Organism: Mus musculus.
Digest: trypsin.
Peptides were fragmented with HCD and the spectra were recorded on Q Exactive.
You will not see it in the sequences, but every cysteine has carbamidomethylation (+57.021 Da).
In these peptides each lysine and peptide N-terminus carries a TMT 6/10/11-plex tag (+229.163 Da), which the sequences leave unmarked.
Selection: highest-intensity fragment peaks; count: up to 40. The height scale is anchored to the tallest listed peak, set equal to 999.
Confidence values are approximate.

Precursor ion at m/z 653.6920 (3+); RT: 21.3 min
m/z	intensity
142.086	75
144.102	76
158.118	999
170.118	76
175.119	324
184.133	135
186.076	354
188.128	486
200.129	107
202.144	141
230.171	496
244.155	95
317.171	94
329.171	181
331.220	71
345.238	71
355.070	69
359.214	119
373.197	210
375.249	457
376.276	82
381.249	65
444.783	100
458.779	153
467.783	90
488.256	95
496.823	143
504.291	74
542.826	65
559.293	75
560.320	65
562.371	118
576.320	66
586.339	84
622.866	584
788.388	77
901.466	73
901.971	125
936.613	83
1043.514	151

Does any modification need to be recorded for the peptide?
No, there is none to report.

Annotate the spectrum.
175.119: y1 | 230.171: whole tag | 331.220: a1 | 359.214: b1 | 458.779: b4^2+ | 488.256: b2 | 542.826: b6^2+ | 559.293: b3 | 586.339: b7^2+ | 788.388: y7 | 1043.514: y10

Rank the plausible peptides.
{"EEAKPASPSSVQDR": "near certain"}

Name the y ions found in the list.
y1, y7 and y10.

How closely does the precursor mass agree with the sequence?
The computed m/z is 653.6898; the error is therefore +3.4 ppm.

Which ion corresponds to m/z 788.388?
Peak m/z 788.388 -> y7: the last 7 residues (PSSVQDR), charge 1+.